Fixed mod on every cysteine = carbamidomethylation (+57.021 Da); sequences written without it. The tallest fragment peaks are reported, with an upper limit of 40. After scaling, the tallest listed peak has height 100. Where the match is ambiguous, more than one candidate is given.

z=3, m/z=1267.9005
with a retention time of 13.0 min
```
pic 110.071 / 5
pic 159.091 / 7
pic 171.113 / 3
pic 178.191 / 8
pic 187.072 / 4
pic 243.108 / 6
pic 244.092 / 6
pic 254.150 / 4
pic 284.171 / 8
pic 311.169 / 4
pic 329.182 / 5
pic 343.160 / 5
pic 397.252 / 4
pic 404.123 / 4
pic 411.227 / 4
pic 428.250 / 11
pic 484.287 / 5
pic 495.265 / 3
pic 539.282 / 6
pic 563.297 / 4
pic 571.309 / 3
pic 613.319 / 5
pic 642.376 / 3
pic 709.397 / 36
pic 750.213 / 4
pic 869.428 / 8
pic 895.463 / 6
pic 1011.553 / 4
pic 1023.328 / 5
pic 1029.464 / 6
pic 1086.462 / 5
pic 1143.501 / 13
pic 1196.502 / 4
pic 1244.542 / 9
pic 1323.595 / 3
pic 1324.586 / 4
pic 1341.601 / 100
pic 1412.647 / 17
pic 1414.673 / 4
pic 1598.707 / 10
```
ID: VGEGITLNQVAVGCECQDCLWAPTGGCCPGASLHK
Match probability: 90%
PTMs: only the fixed ones; Formula: C157H249N47O53S5; Theoretical neutral mass: 3800.6837 Da; Precursor error: -1.1 ppm; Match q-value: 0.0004; Observed mass: 3800.680 Da
Annotation: y2 at 284.171; y3 at 397.252; y4 at 484.287; y7 at 709.397; y8 at 869.428; y9 at 1029.464; y10 at 1086.462; y11 at 1143.501; y12 at 1244.542; y13 at 1341.601; y14 at 1412.647; y15 at 1598.707; b4 at 343.160; b10 at 1011.553; y13-H2O at 1323.595; y13-NH3 at 1324.586; b6-H2O at 539.282; b9-NH3 at 895.463; internal GI at 171.113; internal GE at 187.072; internal NQ at 243.108; internal QD at 244.092; internal TLN-H2O at 311.169; internal TLN at 329.182; internal CQD at 404.123; imm(H) at 110.071; imm(W) at 159.091

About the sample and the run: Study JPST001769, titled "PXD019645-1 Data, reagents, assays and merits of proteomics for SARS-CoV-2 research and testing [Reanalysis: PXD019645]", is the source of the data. enzyme=trypsin. Mass spectrometer used: Orbitrap Fusion Lumos.